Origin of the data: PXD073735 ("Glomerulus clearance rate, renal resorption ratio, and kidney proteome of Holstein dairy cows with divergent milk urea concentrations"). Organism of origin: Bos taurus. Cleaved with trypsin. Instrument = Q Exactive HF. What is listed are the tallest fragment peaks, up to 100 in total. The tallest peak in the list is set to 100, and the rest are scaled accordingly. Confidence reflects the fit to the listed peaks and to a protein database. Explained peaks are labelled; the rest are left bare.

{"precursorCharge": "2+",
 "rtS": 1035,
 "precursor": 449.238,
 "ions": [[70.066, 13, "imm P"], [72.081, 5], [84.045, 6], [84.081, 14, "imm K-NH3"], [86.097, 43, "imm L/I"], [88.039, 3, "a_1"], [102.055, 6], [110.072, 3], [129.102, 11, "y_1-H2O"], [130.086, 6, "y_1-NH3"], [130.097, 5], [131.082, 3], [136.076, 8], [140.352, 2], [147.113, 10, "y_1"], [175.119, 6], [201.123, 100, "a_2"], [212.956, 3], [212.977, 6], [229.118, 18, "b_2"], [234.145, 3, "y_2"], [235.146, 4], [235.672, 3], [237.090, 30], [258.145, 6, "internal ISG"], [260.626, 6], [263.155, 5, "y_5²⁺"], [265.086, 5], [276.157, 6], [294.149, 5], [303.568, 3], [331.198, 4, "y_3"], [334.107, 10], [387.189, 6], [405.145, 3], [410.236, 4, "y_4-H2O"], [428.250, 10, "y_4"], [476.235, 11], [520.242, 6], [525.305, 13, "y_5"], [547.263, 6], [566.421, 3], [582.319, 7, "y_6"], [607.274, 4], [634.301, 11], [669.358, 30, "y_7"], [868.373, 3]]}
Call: DISGPPPSK (very high)
Formula: C39H64N10O14; Calculated monoisotopic mass: 896.4603 Da; Explained intensity: 62%; Backbone bonds with an ion: 7 of 8; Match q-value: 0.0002; From protein: Methylthioribulose-1-phosphate dehydratase (APIP, Q0VCJ2); Protein positions: 82-90; Species: Bos taurus; Residues the ladder does not order: D1-I2